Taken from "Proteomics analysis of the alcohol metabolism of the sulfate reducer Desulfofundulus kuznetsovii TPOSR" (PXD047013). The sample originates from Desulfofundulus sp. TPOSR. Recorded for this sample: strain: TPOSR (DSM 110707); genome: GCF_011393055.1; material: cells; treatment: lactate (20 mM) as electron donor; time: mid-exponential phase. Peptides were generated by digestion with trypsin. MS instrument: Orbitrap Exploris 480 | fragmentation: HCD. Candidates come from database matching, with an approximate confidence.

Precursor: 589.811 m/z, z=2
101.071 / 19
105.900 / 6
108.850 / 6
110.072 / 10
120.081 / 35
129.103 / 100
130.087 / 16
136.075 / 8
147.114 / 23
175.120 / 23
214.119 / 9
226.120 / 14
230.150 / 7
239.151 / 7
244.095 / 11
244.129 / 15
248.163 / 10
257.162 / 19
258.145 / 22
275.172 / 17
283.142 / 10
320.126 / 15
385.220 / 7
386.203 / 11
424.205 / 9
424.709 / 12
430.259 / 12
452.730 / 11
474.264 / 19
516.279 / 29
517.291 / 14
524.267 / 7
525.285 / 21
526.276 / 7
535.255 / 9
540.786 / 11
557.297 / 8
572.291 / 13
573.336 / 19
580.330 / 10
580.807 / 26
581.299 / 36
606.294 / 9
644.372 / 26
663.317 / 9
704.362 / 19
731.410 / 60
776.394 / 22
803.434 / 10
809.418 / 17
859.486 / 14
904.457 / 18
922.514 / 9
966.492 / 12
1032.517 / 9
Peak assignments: [(147.114, "y1 +K"), (275.172, "y2 +Q"), (573.336, "y5 +GLQ"), (644.372, "y6 +A"), (731.410, "y7 +S"), (859.486, "y8 +K"), (430.259, "y8++"), (516.279, "y10++ +GD"), (320.126, "b3 +FGD"), (535.255, "b5 +KS"), (606.294, "b6 +A"), (663.317, "b7 +G"), (776.394, "b8 +L"), (904.457, "b9 +Q"), (452.730, "b9++"), (1032.517, "b10 +Q"), (129.103, "y1-H2O"), (130.087, "y1-NH3"), (257.162, "y2-H2O"), (258.145, "y2-NH3"), (385.220, "y3-H2O"), (386.203, "y3-NH3"), (580.807, "precursor-H2O++"), (581.299, "precursor-NH3++"), (244.129, "internal DK"), (101.071, "imm. Q"), (120.081, "imm. F")]
Best candidate: FGDKSAGLQQK (fairly confident)
Chemical formula: C51H83N15O17; Share of listed intensity explained: 65%; Backbone bonds with an ion: 9 of 10; Observed mass: 1177.607 Da